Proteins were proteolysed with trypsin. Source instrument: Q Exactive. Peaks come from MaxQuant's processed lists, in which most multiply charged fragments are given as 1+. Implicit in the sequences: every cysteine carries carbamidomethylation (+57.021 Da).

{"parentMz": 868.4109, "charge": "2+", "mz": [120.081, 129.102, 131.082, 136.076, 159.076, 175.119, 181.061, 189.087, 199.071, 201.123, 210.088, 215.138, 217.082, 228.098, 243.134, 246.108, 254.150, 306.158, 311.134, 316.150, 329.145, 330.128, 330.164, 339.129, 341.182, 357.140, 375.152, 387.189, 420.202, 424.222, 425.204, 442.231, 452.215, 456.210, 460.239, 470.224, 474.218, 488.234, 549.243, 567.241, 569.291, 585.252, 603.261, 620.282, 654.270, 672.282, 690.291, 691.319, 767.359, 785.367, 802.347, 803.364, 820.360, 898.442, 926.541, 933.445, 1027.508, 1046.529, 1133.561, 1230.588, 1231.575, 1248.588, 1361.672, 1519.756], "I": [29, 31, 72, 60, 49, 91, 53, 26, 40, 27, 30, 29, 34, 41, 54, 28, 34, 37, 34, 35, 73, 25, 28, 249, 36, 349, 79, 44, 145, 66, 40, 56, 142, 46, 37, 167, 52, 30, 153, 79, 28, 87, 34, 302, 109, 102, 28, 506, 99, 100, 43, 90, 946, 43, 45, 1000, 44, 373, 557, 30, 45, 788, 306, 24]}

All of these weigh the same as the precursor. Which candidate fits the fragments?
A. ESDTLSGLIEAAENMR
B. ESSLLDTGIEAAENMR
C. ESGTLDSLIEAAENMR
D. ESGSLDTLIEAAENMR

C
A count of matched b and y ions gives 13 for A, 11 for B, 17 for C and 14 for D.

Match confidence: 99%
Matched peaks:
m/z 933.445: y8
m/z 820.360: y7
m/z 1248.588: y11
m/z 1133.561: y10
m/z 691.319: y6
m/z 1046.529: y9
m/z 357.140: b4-H2O
m/z 1361.672: y12
m/z 620.282: y5
m/z 470.224: b5-H2O
m/z 549.243: y4
m/z 420.202: y3
m/z 672.282: b7-H2O
m/z 785.367: b8-H2O
m/z 175.119: y1
m/z 585.252: b6-H2O
m/z 375.152: b4
m/z 131.082: internal GT-CO
m/z 243.134: internal IE
m/z 159.076: internal GT
m/z 387.189: internal GTLD
m/z 802.347: y7-H2O
m/z 898.442: b9-H2O
m/z 199.071: b2-H2O
m/z 306.158: y2
m/z 460.239: a5
m/z 316.150: internal LDS
m/z 217.082: b2
m/z 603.261: b6
m/z 1230.588: y11-H2O
m/z 488.234: b5
m/z 215.138: internal TL
m/z 690.291: b7
m/z 330.164: internal TLD
m/z 246.108: a3
m/z 201.123: internal SL
m/z 189.087: a2